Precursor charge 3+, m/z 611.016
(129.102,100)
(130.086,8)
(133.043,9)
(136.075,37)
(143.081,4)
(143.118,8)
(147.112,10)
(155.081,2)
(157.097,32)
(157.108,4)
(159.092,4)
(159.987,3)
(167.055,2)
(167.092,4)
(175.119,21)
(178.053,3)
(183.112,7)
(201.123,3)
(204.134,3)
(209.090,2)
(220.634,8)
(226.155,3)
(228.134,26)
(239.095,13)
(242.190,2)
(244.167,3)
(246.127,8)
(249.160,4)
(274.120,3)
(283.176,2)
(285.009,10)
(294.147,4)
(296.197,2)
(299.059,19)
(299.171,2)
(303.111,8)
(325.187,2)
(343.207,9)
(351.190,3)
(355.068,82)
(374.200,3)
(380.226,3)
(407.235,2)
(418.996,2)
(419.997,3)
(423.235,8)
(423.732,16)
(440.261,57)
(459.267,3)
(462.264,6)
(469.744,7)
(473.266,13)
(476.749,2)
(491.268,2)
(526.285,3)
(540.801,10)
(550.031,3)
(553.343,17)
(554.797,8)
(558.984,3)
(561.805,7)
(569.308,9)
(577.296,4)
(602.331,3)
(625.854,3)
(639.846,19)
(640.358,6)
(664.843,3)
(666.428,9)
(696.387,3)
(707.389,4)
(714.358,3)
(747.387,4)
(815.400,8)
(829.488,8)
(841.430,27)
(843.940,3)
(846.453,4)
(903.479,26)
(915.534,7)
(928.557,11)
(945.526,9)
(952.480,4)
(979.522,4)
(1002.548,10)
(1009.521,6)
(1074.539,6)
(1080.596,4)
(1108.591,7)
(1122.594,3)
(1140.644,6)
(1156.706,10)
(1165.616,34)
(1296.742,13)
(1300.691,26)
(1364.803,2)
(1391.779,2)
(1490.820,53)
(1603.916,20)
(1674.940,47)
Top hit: GVALH[+57.0215]RPDVYLLPPAR - 0.85
Molecular formula: C84H135N25O21 | Matched intensity: 55% | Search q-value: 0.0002
Labelled peaks:
129.10  a2
136.08  Y immonium
157.10  b2
157.11  y1-H2O
175.12  y1
220.63  y4^2
228.13  b3
343.21  y3
351.19  internal-H[+57.0215]R
423.24  y4-NH3
440.26  y4
553.34  y5
558.98  y14^3
639.85  b11^2
640.36  y11-NH3^2
666.43  y6
696.39  b12^2
829.49  y7
903.48  b8
928.56  y8
1002.55  b9
1140.64  y10
1165.62  b10
1296.74  y11
1391.78  b12
1490.82  y12
1603.92  y13
1674.94  y14

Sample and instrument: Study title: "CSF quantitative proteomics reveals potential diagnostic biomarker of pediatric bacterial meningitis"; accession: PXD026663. The biological material was derived from Homo sapiens. Sample details: material: cerebrospinal fluid. Protease for the digest: trypsin. Acquisition was done on Q Exactive. Fragment peaks have been charge-reduced to 1+ wherever their charge could be determined.